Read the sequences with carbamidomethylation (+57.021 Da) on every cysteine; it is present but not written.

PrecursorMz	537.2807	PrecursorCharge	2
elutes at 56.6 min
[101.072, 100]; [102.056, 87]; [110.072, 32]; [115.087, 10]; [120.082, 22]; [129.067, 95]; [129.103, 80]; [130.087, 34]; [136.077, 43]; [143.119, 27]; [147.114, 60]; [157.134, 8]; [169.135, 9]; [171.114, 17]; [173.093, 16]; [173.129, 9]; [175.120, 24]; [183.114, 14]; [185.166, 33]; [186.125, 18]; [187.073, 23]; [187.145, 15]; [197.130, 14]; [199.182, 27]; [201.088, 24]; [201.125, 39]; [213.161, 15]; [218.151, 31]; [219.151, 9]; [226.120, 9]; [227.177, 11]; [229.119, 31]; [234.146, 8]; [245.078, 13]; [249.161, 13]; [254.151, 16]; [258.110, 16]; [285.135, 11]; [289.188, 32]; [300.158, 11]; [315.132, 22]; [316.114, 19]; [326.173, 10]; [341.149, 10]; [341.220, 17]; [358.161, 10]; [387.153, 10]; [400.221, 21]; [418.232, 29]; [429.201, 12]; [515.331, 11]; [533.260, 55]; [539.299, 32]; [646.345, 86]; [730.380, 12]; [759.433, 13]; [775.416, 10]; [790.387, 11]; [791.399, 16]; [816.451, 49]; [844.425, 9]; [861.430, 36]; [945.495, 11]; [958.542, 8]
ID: GAEGILDEAAK (0.99)
PTMs: none
Theoretical neutral mass: 1072.5401 Da
Precursor error: +6.3 ppm
Bond coverage: 9 of 10
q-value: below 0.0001
Organism: Candida albicans
Ion assignments: 101.07 a2, 129.07 b2, 102.06 immonium E, 646.35 y6, 129.10 y1-18, 147.11 y1, 533.26 y5, 816.45 y8, 201.13 y2-17, 130.09 y1-17, 289.19 y3, 229.12 int. LD, 218.15 y2, 418.23 y4, 143.12 int. GI-28, 199.18 int. IL-28, 201.09 int. AE, 187.07 int. EG, 315.13 b4, 400.22 y4-18, 316.11 int. DEA, 171.11 int. GI, 173.09 int. AE-28, 258.11 b3, 759.43 y7, 245.08 int. DE, 429.20 int. LDEA, 300.16 int. EGI, 945.50 y9, 227.18 int. IL, 358.16 int. LDE, 387.15 int. DEAA

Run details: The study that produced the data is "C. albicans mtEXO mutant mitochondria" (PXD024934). Organism: Candida albicans. Sample details: material: isolated mitochondria; extract: FASP trypsin digest. enzyme=trypsin. Measured on LTQ Orbitrap Elite (HCD).